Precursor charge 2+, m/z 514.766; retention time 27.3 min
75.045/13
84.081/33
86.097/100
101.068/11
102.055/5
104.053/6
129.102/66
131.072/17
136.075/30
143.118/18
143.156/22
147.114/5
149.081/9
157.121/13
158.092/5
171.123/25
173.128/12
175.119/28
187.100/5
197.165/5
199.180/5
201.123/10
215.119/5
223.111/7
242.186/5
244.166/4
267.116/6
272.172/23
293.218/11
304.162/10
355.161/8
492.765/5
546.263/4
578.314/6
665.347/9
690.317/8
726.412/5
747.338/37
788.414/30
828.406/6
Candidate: LSYSSGTSVK (very likely)
Chemical formula: C44H73N11O17
Monoisotopic mass: 1027.5186 Da
Intensity explained: 44%
Bond coverage: 4 of 9
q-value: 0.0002
Source protein: Phytochrome (LOC112289282, A9SLL8)
Position in protein: 6-15
Ion assignments:
75.045/13 <none>
84.081/33 <imm K-NH3>
86.097/100 <imm L/I>
101.068/11 <none>
102.055/5 <none>
104.053/6 <none>
129.102/66 <y1-H2O>
131.072/17 <none>
136.075/30 <imm Y>
143.118/18 <none>
143.156/22 <none>
147.114/5 <y1>
149.081/9 <none>
157.121/13 <none>
158.092/5 <none>
171.123/25 <none>
173.128/12 <a2>
175.119/28 <none>
187.100/5 <none>
197.165/5 <none>
199.180/5 <none>
201.123/10 <b2>
215.119/5 <none>
223.111/7 <none>
242.186/5 <none>
244.166/4 <none>
267.116/6 <none>
272.172/23 <none>
293.218/11 <none>
304.162/10 <none>
355.161/8 <none>
492.765/5 <none>
546.263/4 <none>
578.314/6 <y6>
665.347/9 <y7>
690.317/8 <none>
726.412/5 <none>
747.338/37 <none>
788.414/30 <none>
828.406/6 <y8>

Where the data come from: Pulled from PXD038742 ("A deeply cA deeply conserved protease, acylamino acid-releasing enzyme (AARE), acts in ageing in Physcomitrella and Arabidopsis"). Digested with trypsin. Measured on Q Exactive.